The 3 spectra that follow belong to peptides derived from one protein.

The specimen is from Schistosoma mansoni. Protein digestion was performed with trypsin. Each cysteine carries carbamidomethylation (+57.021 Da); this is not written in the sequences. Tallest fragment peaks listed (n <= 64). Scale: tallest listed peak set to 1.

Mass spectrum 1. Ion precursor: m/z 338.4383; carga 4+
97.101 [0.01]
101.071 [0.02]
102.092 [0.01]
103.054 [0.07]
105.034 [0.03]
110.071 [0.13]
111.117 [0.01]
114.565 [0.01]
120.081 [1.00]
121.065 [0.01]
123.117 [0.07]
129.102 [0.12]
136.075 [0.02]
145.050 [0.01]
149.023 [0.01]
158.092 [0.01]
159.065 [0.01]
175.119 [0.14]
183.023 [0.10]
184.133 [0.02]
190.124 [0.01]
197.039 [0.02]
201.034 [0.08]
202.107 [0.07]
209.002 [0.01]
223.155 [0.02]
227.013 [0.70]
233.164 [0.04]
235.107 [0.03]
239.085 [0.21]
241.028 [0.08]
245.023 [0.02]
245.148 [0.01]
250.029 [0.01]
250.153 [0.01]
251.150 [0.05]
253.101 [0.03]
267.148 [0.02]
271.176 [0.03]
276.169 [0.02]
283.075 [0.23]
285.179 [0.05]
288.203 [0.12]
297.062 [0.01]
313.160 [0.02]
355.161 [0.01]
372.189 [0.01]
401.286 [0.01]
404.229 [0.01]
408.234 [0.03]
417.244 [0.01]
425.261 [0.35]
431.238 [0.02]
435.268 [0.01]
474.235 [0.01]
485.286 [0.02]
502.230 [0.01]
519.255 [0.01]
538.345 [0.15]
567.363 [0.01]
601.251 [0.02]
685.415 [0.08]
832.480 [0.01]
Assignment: FKQDFFLHLR, 0.99
Fragment assignments: 175.119 (y1); 288.203 (y2); 425.261 (y3); 538.345 (y4); 685.415 (y5); 832.480 (y6); 276.169 (b2); 404.229 (b3); 519.255 (b4); 158.092 (y1-NH3); 271.176 (y2-NH3); 408.234 (y3-NH3); 502.230 (b4-NH3); 223.155 (int LH-CO); 251.150 (int LH); 372.189 (int KQD); 101.071 (immonium Q); 110.071 (immonium H); 120.081 (immonium F)

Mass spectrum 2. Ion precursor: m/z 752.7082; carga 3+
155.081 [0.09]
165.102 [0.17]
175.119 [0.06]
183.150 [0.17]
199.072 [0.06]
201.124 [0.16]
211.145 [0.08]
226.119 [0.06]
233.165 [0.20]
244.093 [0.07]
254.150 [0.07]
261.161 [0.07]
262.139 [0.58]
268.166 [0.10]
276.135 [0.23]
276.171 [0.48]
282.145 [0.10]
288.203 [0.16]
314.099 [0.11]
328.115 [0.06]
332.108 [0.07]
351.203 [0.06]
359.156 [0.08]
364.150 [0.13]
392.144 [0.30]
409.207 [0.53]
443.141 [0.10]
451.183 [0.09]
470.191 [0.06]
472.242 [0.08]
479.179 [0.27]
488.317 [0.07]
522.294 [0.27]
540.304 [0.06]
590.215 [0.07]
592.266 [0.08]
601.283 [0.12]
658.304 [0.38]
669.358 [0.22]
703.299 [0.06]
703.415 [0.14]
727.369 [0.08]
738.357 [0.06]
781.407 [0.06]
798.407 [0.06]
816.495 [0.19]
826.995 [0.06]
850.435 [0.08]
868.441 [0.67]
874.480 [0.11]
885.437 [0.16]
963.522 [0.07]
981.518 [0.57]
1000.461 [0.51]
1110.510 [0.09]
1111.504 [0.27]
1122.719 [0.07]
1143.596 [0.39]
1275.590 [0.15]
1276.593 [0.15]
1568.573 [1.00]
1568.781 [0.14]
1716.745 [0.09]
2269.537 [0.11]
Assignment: DKDLEGPLLFQDSEFIFKD, 0.99
Fragment assignments: 262.139 (y2); 409.207 (y3); 522.294 (y4); 669.358 (y5); 798.407 (y6); 885.437 (y7); 1000.461 (y8); 1275.590 (y10); 359.156 (b3); 472.242 (b4); 601.283 (b5); 658.304 (b6); 868.441 (b8); 981.518 (b9); 1110.510 (y9-H2O); 1111.504 (y9-NH3); 226.119 (b2-H2O); 850.435 (b8-H2O); 963.522 (b9-H2O); 155.081 (int GP); 183.150 (int PL-CO); 211.145 (int PL); 233.165 (int LF-CO); 244.093 (int QD); 261.161 (int LF); 268.166 (int GPL); 276.135 (int FQ); 276.171 (int FK); 314.099 (int DSE-H2O); 332.108 (int DSE); 364.150 (int SEF); 479.179 (int DSEF); 1276.593 (y10 isotope)
Probably co-isolated: KKVGADFQPIGFMVYNAPDDLNTLLSR, charge 4, m/z 753.14; its peaks: 175.119 (y1); 488.317 (y4); 703.415 (y6); 816.495 (y7); 874.480 (b8); 1143.596 (y10)

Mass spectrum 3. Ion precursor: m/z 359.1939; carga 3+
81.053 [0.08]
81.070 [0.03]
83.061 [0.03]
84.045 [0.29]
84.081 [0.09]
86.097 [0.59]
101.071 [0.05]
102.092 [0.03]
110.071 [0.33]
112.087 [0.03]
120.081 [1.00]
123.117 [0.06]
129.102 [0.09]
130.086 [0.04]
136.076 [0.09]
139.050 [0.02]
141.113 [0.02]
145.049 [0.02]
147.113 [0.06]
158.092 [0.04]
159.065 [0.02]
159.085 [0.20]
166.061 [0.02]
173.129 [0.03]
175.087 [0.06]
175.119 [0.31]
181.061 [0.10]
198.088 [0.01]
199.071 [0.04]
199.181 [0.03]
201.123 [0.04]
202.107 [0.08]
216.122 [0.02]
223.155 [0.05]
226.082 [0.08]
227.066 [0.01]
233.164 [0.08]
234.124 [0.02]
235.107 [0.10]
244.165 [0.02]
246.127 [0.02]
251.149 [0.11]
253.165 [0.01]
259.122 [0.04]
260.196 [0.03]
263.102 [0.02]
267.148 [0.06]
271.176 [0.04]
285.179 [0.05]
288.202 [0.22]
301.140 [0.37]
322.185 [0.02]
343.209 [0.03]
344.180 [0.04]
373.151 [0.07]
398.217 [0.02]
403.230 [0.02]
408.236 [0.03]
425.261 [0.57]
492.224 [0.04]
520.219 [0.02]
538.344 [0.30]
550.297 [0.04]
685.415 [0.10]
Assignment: QDFFLHLR, 0.99
Fragment assignments: 175.119 (y1); 288.202 (y2); 425.261 (y3); 538.344 (y4); 685.415 (y5); 343.209 (y5^2+); 158.092 (y1-NH3); 271.176 (y2-NH3); 408.236 (y3-NH3); 226.082 (b2-H2O); 227.066 (b2-NH3); 373.151 (b3-H2O); 520.219 (b4-H2O); 101.071 (a1); 223.155 (int LH-CO); 235.107 (int DF-CO); 251.149 (int LH); 263.102 (int DF); 398.217 (int FLH); 84.045 (immonium Q-NH3); 86.097 (immonium L/I); 110.071 (immonium H); 112.087 (immonium R-NH3); 120.081 (immonium F)

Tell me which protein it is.
NADH-ubiquinone oxidoreductase MWFE subunit (A0A3Q0KTR6).

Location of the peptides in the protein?
FKQDFFLHLR (42-51), QDFFLHLR (44-51), DKDLEGPLLFQDSEFIFKD (52-70).

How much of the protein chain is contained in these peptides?
41%, that is 29 of 70 residues.